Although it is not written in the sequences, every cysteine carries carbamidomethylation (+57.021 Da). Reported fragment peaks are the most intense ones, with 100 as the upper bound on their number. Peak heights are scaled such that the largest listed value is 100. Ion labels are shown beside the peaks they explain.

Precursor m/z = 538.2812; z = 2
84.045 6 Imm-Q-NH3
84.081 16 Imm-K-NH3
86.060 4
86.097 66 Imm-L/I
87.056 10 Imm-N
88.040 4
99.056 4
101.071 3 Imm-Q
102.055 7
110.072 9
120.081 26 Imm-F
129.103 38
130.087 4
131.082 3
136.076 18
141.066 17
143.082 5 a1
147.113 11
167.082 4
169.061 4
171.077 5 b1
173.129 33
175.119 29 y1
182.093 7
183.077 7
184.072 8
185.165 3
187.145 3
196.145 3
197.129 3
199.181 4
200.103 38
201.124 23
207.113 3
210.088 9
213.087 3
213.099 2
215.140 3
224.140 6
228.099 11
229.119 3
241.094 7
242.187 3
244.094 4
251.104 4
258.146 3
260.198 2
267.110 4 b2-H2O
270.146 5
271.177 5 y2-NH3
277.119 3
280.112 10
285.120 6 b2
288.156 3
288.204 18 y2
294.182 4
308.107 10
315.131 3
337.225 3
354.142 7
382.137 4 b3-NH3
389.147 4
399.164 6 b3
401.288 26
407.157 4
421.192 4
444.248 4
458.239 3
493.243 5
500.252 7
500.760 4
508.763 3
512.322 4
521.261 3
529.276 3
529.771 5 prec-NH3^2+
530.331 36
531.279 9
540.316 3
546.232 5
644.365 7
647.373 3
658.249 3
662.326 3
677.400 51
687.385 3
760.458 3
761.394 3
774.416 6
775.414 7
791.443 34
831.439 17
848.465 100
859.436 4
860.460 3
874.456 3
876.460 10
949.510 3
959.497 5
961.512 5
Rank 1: [Acetyl]-QNNNKFIR [0.90]
Modified residues: acetylation on the N-terminus; Chemical formula: C46H74N16O14; Mass error: -8.5 ppm; Bond coverage: 5 of 7; Precursor neutral mass: 1074.548 Da; Stretches of unproven order: N4-F6

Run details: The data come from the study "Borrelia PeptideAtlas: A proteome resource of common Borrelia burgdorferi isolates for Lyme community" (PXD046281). The biological material was derived from Borreliella burgdorferi. Sample details: run type: fraction series; strain: B31-5A4; extract: total proteome, high pH reversed-phase fractionation; fraction: fraction 12.